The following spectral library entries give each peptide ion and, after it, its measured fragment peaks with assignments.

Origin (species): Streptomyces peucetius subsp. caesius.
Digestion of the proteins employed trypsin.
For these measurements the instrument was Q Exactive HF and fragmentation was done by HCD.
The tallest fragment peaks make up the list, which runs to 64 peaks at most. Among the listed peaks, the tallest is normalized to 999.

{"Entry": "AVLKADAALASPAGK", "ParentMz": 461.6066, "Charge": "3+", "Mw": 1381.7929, "mz_array": [101.071, 102.055, 110.072, 115.087, 120.081, 129.103, 130.087, 136.076, 141.102, 143.118, 147.113, 155.118, 157.133, 169.097, 171.113, 175.120, 185.129, 185.165, 186.124, 187.144, 197.129, 200.104, 200.139, 204.135, 215.139, 223.108, 240.134, 244.131, 251.103, 251.151, 272.124, 275.172, 312.178, 350.219, 356.717, 359.028, 372.226, 383.734, 390.739, 392.246, 393.238, 413.269, 440.276, 448.790, 457.239, 459.257, 463.304, 502.229, 530.295, 537.282, 561.314, 570.332, 641.373, 643.380, 650.361, 669.392, 712.413, 717.395, 740.435, 765.390, 781.391, 785.476, 786.468, 811.479], "intensity_array": [88, 130, 534, 85, 245, 999, 106, 312, 127, 251, 149, 109, 131, 124, 115, 354, 101, 105, 328, 115, 145, 107, 108, 194, 91, 500, 79, 81, 80, 86, 93, 79, 79, 92, 126, 143, 356, 131, 183, 466, 75, 129, 97, 150, 134, 153, 210, 89, 244, 148, 88, 104, 91, 101, 185, 97, 377, 154, 235, 152, 128, 176, 79, 300], "label": ["", "", "", "", "", "y1-18", "y1-17", "", "", "a2", "y1", "", "", "", "b2", "", "", "", "y2-18", "", "", "", "", "y2", "", "", "", "", "", "", "", "y3", "", "", "", "", "y4", "", "", "", "", "", "", "", "", "y5", "", "", "y6", "", "", "", "", "y7", "", "b7", "", "", "b8", "", "", "", "", ""]}
Confidence in the match: 99%

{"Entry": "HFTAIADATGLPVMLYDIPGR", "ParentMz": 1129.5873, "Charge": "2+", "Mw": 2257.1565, "mz_array": [169.133, 171.113, 175.119, 212.118, 213.087, 225.667, 227.102, 233.165, 256.130, 257.139, 261.160, 284.123, 285.135, 302.151, 312.169, 320.162, 324.147, 329.193, 350.162, 386.183, 431.194, 439.208, 442.210, 442.278, 457.218, 502.226, 542.310, 552.292, 557.306, 570.304, 641.344, 719.342, 720.360, 738.360, 756.365, 757.381, 789.426, 827.414, 833.447, 964.491, 985.472, 1027.522, 1030.611, 1070.564, 1098.558, 1120.567, 1148.560, 1160.612, 1162.604, 1185.593, 1273.707, 1330.726, 1331.713, 1352.692, 1431.757, 1484.769, 1502.806, 1617.829, 1688.866, 1801.995, 1802.958, 1872.981, 1930.979, 1974.054], "intensity_array": [45, 46, 123, 75, 103, 53, 44, 93, 56, 497, 60, 147, 999, 80, 66, 49, 240, 377, 51, 173, 95, 177, 55, 782, 294, 116, 145, 92, 56, 243, 106, 52, 85, 45, 159, 62, 196, 92, 63, 86, 85, 44, 80, 55, 207, 61, 123, 524, 122, 75, 60, 256, 171, 74, 183, 49, 310, 213, 392, 126, 92, 122, 46, 205], "label": ["", "int(GL)", "y1", "", "", "", "", "", "", "a2", "", "", "b2", "int(FTA-18)", "y3-17", "int(FTA)", "", "y3", "", "b3", "", "b4-18", "", "y4", "b4", "", "a5", "b5-18", "y5", "b5", "b6", "int(PVMLYD)", "y6", "b7-18", "b7", "", "", "b8", "y7", "y8", "b10", "", "", "a11", "b11", "precursor-18(2+)", "", "y10", "", "", "y11", "y12", "", "", "y13", "", "y14", "y15", "y16", "", "", "y18", "", "y19"]}
Confidence in the match: 99%

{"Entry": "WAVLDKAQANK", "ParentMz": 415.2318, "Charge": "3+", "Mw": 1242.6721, "mz_array": [86.097, 88.040, 110.072, 115.087, 116.071, 120.081, 129.067, 129.102, 130.065, 130.086, 132.081, 133.061, 136.076, 143.118, 147.113, 157.134, 158.095, 159.091, 169.098, 170.060, 171.113, 175.119, 184.112, 185.128, 185.165, 187.144, 200.102, 201.124, 213.102, 213.159, 215.139, 216.098, 225.872, 226.118, 227.066, 230.129, 241.097, 244.094, 244.130, 246.182, 258.124, 261.155, 271.142, 322.188, 330.195, 332.194, 421.255, 422.260, 442.239, 443.228, 444.251, 460.251, 493.785, 531.288, 533.295, 568.282, 584.318, 585.322, 587.350, 646.374, 659.386, 696.362, 774.417, 887.491], "intensity_array": [862, 162, 187, 66, 85, 203, 98, 709, 246, 149, 282, 326, 203, 424, 253, 261, 229, 712, 55, 999, 198, 460, 64, 101, 190, 85, 65, 71, 177, 66, 101, 63, 128, 198, 75, 154, 146, 88, 120, 77, 119, 89, 57, 144, 65, 101, 115, 147, 60, 95, 77, 65, 66, 213, 84, 67, 176, 383, 178, 155, 91, 59, 206, 138], "label": ["imm L/I", "imm D", "", "", "", "", "", "y1-18", "", "y1-17", "", "", "", "", "y1", "", "", "imm W", "", "", "", "", "", "", "", "", "", "", "", "", "", "", "", "", "", "a2", "", "", "y2-17", "", "b2", "y2", "int(AQA)", "", "y6(2+)", "y3", "", "", "y4-18", "y4-17", "y8(2+)", "y4", "y9(2+)", "y5", "", "", "", "", "", "", "y6", "b6-17", "y7", "y8"]}
Confidence in the match: 99%

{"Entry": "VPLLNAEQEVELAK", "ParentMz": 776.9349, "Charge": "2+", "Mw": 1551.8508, "mz_array": [110.072, 120.081, 129.103, 130.087, 136.076, 143.118, 147.113, 157.134, 158.092, 169.134, 175.119, 183.149, 197.128, 199.180, 200.139, 211.144, 218.150, 228.133, 234.124, 258.108, 270.110, 288.204, 301.518, 310.213, 324.228, 331.236, 340.154, 359.169, 395.302, 423.295, 438.271, 460.278, 537.338, 559.349, 671.303, 688.382, 718.881, 727.397, 749.346, 778.877, 799.404, 816.437, 865.470, 878.393, 896.399, 913.429, 914.438, 927.468, 935.400, 945.489, 977.499, 994.512, 1016.531, 1026.498, 1082.468, 1113.536, 1114.555, 1123.577, 1130.573, 1222.641, 1243.649, 1292.604, 1356.742, 1357.722], "intensity_array": [90, 119, 278, 172, 141, 99, 373, 59, 57, 537, 176, 980, 709, 101, 115, 999, 342, 84, 171, 73, 69, 70, 78, 420, 425, 189, 70, 57, 147, 140, 138, 220, 67, 158, 59, 106, 61, 268, 62, 73, 111, 112, 68, 62, 62, 60, 71, 59, 176, 217, 69, 147, 336, 70, 229, 132, 64, 75, 559, 83, 420, 110, 229, 175], "label": ["", "", "y1-18", "y1-17", "", "", "y1", "", "", "a2", "", "int(PL-28)", "b2", "", "y2-18", "int(PL)", "y2", "int(LN)", "", "int(EQ)", "", "", "", "b3", "int(PLL)", "y3", "", "", "a4", "b4", "int(PLLN)", "y4", "b5", "y5", "", "y6", "y13-17(2+)", "y13(2+)", "", "", "y7-17", "y7", "b8", "", "", "", "", "y8-18", "", "y8", "b9-17", "b9", "y9", "", "", "y10-17", "", "", "y10", "b11", "y11", "", "y12", ""]}
Confidence in the match: 99%

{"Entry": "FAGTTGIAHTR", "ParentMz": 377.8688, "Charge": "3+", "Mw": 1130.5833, "mz_array": [84.081, 86.097, 97.612, 100.566, 101.071, 103.055, 110.072, 113.071, 120.074, 120.081, 120.091, 120.096, 129.103, 131.082, 136.076, 141.066, 143.118, 157.096, 159.077, 173.130, 175.120, 185.092, 191.118, 201.124, 207.116, 209.102, 214.119, 219.113, 224.090, 224.114, 242.113, 242.635, 257.222, 259.946, 269.126, 276.167, 301.496, 301.527, 369.207, 413.229, 419.728, 439.733, 466.254, 484.262, 583.085, 597.347, 637.348, 654.367, 755.414, 812.288, 1084.937], "intensity_array": [47, 154, 15, 16, 14, 46, 47, 43, 16, 999, 29, 19, 31, 46, 25, 25, 31, 16, 43, 28, 105, 21, 167, 23, 22, 30, 25, 45, 34, 29, 28, 33, 16, 15, 19, 52, 21, 28, 43, 81, 22, 21, 17, 217, 19, 49, 20, 157, 87, 17, 17], "label": ["", "imm L/I", "", "", "", "", "imm H", "", "", "imm F", "", "", "", "int(GT-28)", "", "int(GT-18)", "", "", "int(GT)", "", "y1", "", "a2", "", "y3(2+)", "int(AH)", "", "b2", "", "", "", "y4(2+)", "", "", "", "y2", "", "", "y7-18(2+)", "y3", "y8-18(2+)", "", "y4-18", "y4", "", "y5", "y6-17", "y6", "y7", "", ""]}
Confidence in the match: 99%